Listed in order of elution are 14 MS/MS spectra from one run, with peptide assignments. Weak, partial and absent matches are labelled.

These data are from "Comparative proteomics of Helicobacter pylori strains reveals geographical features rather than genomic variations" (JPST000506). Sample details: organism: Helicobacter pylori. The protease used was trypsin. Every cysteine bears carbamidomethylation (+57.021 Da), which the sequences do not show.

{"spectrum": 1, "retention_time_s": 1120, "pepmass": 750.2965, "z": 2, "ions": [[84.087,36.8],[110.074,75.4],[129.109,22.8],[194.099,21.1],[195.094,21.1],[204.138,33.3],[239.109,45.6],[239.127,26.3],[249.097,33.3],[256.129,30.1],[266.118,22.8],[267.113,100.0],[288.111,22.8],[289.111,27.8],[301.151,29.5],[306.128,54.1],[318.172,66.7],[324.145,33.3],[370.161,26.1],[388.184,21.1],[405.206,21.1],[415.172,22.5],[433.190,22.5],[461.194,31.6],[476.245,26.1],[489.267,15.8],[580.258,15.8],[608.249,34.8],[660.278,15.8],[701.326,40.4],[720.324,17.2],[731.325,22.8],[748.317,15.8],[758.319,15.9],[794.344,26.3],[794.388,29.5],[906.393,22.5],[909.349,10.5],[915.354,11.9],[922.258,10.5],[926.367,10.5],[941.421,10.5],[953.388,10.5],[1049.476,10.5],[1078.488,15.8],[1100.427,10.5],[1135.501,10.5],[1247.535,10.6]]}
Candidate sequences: no confident match

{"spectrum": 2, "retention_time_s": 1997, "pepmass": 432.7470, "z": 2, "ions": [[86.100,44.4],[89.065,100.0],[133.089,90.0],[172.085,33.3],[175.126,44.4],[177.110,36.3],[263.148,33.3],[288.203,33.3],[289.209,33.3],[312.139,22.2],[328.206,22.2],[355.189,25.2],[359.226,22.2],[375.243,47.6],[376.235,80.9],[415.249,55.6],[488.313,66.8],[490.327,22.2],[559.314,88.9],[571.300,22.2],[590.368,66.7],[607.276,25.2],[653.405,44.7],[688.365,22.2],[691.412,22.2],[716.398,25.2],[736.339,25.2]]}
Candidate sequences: unknown

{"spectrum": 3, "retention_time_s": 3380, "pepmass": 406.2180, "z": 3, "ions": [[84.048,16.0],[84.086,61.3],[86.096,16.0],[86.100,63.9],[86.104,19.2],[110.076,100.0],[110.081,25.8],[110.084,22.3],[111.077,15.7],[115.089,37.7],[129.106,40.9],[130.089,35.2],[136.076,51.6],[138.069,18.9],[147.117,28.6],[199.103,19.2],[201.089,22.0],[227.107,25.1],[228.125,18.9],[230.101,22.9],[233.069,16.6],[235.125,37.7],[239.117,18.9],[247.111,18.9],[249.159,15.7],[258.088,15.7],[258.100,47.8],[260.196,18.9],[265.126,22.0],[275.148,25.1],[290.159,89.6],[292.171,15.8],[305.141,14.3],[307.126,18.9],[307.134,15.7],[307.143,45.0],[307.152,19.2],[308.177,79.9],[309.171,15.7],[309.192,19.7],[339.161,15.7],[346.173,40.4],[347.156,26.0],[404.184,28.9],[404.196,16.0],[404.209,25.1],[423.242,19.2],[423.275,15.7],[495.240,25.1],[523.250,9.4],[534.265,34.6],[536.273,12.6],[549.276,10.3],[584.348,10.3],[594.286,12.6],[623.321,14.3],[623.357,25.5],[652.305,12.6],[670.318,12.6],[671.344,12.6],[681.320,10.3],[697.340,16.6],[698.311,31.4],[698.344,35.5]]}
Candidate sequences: no confident match

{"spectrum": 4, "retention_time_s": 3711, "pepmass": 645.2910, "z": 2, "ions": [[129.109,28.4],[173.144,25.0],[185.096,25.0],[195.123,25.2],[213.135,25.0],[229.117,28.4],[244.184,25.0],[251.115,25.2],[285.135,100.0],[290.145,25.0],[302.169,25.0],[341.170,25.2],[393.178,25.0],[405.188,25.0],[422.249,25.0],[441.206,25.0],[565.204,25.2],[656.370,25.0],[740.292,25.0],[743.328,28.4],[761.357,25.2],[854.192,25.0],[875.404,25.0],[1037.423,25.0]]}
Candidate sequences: unassigned

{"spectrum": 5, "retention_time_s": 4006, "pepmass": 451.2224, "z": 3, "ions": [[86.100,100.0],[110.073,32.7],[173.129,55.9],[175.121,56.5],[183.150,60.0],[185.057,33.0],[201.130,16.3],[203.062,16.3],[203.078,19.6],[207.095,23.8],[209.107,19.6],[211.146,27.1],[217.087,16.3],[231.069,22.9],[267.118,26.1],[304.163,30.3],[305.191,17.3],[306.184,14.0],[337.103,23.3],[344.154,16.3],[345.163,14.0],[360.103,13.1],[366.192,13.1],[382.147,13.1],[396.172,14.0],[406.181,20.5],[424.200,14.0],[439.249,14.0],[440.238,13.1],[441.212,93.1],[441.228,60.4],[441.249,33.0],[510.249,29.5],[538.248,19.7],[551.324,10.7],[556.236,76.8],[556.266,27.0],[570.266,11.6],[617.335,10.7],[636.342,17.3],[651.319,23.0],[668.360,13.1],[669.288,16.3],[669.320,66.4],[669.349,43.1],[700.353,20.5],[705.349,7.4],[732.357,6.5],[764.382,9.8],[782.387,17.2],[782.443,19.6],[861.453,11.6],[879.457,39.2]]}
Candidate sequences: not identified

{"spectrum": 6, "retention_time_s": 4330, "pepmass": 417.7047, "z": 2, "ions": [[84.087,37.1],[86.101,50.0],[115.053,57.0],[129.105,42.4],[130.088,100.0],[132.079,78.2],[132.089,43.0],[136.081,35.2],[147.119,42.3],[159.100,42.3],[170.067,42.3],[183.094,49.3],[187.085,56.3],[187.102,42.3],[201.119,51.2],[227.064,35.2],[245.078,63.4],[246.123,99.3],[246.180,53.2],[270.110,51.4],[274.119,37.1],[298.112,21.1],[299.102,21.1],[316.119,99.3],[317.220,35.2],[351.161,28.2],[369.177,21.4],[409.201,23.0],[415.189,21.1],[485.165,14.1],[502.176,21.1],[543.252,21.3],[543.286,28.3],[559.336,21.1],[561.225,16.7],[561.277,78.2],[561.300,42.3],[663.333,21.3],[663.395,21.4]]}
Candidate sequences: no peptide assigned

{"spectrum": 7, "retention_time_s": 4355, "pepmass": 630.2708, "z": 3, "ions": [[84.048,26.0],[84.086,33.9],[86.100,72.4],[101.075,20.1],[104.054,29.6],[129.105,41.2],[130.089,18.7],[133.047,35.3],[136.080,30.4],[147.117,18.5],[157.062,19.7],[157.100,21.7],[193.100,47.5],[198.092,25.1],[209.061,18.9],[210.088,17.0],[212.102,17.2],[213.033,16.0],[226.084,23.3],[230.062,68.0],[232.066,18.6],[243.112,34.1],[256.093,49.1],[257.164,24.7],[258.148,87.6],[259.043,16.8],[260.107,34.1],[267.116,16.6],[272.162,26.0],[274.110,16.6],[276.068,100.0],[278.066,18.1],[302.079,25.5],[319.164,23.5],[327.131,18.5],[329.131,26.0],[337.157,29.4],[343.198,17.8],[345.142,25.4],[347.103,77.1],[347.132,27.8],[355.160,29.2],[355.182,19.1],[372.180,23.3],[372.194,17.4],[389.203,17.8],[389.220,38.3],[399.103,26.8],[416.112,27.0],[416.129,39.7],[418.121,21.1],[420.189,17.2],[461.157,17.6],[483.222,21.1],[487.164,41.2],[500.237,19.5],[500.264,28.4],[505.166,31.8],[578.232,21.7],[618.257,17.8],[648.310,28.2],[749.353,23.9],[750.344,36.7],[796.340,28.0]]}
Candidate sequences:
1. CDASAISSANM[Oxidation]TM[Oxidation]QNQK	60%
Peak identities: 276.068 (b2); 258.148 (y2-NH3); 347.103 (b3); 487.164 (b5-H2O); 416.129 (b4-H2O); 389.220 (y3); 505.166 (b5); 104.054 (imm. M); 272.162 (internal SAI); 345.142 (internal DASA); 500.237 (y4-NH3); 130.089 (y1-NH3); 343.198 (internal ASAI); 618.257 (b6); 372.194 (y3-NH3)

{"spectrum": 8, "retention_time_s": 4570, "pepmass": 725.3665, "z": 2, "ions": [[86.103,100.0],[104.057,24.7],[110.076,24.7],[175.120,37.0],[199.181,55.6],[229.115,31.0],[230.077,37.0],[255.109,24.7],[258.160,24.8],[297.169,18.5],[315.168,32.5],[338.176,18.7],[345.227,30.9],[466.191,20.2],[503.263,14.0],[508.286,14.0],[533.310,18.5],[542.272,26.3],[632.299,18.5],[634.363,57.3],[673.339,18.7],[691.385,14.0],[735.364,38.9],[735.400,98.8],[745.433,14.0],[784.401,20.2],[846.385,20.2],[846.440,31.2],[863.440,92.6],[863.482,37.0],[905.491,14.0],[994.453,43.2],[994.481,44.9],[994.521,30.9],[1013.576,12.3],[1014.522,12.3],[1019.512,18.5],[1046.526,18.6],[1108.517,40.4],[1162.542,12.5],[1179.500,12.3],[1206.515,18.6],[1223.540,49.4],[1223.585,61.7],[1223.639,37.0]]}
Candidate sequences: no confident match

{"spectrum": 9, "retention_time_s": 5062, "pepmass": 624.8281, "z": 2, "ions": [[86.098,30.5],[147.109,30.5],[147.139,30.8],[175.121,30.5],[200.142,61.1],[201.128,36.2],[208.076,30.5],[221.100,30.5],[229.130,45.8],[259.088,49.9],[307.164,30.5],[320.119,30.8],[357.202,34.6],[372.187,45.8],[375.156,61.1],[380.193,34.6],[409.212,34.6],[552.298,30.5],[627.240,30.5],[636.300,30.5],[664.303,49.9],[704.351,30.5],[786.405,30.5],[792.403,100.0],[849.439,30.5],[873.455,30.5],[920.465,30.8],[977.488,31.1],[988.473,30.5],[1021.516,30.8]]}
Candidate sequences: no reliable match

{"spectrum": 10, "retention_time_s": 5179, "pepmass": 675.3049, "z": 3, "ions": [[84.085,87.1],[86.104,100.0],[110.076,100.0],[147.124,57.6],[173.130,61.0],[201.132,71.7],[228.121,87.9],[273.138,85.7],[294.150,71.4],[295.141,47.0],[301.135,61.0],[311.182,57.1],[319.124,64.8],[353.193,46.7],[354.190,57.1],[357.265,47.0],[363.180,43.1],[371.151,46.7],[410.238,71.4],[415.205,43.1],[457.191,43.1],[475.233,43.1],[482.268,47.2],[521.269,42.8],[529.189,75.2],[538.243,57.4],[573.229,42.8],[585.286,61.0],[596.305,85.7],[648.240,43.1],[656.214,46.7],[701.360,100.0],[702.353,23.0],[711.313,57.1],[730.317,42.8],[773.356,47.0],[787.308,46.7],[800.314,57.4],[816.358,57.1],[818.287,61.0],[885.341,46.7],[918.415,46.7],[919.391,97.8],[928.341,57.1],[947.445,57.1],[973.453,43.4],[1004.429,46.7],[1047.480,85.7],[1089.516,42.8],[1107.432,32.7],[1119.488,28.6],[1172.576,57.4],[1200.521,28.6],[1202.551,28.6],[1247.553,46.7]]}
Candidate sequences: unidentified

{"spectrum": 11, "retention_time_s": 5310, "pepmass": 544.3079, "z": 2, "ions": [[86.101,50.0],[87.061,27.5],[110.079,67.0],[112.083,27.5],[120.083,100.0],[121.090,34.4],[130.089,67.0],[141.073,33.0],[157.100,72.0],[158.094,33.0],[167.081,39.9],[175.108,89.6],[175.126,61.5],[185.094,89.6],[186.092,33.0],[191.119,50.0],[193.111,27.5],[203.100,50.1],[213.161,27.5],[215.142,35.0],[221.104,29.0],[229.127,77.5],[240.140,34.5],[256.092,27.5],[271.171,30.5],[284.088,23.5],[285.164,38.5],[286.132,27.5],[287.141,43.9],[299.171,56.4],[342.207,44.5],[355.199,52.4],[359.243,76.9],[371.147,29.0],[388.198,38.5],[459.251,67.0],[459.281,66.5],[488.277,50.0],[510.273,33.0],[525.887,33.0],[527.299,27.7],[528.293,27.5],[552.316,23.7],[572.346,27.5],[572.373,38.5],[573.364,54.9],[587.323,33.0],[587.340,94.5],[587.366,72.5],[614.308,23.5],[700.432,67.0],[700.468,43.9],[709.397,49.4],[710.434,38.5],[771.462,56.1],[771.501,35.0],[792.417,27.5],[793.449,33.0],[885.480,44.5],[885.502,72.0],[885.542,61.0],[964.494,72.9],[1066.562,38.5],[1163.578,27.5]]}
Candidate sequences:
1. TTNAIVEIAR	99%
Peak identities: 587.340 (y5); 175.108 (a2); 185.094 (b2-H2O); 229.127 (y2-NH3); 359.243 (y3); 885.502 (y8); 700.432 (y6); 771.462 (y7); 203.100 (b2); 488.277 (y4); 342.207 (y6-NH3++); 158.094 (y1-NH3); 371.147 (b4-NH3)

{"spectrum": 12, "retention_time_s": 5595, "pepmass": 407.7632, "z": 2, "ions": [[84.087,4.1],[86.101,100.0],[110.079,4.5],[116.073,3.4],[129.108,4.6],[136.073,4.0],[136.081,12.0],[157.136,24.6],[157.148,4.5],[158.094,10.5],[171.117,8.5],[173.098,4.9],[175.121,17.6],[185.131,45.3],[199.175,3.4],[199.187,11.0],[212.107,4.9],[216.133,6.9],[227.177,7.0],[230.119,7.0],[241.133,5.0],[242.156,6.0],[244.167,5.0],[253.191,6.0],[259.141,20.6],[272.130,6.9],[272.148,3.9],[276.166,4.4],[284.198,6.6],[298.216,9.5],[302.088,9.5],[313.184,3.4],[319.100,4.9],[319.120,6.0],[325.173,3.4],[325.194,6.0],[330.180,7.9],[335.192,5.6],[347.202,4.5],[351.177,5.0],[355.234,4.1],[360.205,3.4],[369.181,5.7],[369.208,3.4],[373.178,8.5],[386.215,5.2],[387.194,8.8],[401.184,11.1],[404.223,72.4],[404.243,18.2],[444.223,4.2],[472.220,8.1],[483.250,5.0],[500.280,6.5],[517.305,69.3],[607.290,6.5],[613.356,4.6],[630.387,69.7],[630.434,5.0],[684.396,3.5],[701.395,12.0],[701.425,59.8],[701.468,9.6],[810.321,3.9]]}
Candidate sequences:
1. IALLGATR	99%
Peak identities: 404.223 (y4); 630.387 (y6); 517.305 (y5); 701.425 (y7); 185.131 (b2); 157.136 (a2); 259.141 (y2-NH3); 175.121 (y1); 158.094 (y1-NH3); 298.216 (b3); 387.194 (y4-NH3); 330.180 (y3-NH3); 284.198 (internal LLG); 500.280 (y5-NH3); 386.215 (y4-H2O); 613.356 (y6-NH3); 347.202 (y3); 276.166 (y2); 355.234 (internal ALLG); 684.396 (y7-NH3)

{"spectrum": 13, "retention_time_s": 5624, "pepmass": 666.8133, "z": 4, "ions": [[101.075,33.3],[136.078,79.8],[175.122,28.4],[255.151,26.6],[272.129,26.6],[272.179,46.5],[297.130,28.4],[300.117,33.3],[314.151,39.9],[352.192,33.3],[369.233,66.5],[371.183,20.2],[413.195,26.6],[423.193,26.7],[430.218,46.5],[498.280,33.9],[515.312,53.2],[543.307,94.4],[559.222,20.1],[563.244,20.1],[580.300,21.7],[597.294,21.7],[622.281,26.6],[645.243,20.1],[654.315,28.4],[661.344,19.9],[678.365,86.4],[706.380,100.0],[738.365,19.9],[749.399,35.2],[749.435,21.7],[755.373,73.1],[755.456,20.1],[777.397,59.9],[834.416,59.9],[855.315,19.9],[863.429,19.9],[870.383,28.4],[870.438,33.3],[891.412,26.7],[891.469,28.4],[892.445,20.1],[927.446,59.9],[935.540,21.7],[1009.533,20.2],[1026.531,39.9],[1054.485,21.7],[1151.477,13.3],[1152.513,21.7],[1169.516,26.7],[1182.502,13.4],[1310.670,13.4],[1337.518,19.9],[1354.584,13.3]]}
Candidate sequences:
1. RCLLYAGGYQQNAQNGDTGNNPPR	90%
Peak identities: 706.380 (b5); 543.307 (b4); 678.365 (a5); 136.078 (imm. Y); 755.373 (y7); 777.397 (b6); 834.416 (b7); 927.446 (y9); 430.218 (b3); 300.117 (b2-NH3); 352.192 (y3-NH3); 175.122 (y1); 654.315 (y6); 870.383 (y8); 423.193 (internal NNPP); 1169.516 (y11); 413.195 (b3-NH3); 597.294 (y5); 1054.485 (b9); 1152.513 (y11-NH3); 738.365 (y7-NH3); 1354.584 (y13)

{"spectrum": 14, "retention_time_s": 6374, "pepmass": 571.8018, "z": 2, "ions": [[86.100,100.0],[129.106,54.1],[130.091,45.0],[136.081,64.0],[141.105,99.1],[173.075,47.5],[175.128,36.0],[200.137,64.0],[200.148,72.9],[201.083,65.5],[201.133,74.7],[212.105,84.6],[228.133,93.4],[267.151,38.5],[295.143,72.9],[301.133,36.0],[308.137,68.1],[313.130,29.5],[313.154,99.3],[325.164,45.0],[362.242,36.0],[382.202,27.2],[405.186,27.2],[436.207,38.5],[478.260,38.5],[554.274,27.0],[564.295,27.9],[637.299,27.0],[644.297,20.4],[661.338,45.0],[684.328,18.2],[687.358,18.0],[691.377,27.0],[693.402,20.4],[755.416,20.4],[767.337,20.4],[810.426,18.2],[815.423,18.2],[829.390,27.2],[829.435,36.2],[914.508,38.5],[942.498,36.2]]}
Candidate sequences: no confident match